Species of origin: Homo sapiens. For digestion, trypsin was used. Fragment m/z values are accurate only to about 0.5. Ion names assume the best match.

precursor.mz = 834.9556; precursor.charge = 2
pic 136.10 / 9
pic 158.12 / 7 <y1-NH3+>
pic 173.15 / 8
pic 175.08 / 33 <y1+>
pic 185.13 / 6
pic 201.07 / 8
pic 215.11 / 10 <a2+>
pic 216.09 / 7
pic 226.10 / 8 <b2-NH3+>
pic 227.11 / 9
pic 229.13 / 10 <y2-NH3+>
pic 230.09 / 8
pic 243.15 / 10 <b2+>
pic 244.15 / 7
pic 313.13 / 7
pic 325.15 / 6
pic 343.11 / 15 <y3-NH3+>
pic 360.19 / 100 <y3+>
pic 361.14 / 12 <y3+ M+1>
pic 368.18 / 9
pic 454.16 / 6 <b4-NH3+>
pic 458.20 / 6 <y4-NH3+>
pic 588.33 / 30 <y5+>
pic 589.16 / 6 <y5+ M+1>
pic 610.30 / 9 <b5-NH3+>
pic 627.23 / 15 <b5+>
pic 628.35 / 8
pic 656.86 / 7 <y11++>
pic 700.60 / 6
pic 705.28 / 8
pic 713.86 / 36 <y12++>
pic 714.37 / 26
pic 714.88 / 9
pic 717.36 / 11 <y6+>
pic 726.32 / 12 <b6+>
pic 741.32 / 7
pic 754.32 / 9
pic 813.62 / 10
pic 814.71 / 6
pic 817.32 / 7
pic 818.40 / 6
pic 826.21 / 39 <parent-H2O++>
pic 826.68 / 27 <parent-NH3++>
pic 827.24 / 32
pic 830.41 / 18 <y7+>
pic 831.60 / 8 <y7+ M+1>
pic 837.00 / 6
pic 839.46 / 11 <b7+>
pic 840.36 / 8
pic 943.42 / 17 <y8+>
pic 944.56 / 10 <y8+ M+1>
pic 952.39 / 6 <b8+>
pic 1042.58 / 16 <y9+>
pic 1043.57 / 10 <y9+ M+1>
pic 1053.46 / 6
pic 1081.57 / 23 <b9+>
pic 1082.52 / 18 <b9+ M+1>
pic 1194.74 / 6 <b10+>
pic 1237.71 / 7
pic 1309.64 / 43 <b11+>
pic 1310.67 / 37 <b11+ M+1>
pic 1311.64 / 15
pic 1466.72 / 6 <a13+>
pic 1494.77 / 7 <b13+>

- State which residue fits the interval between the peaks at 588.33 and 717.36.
  Gap 129.03: glutamate (E), residue mass 129.04.

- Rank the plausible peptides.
  - IENNRVILEIDNAR (secure, 99%)

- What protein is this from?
  Keratin, type I cytoskeletal 13 (KRT13, P13646), residues 171 to 184.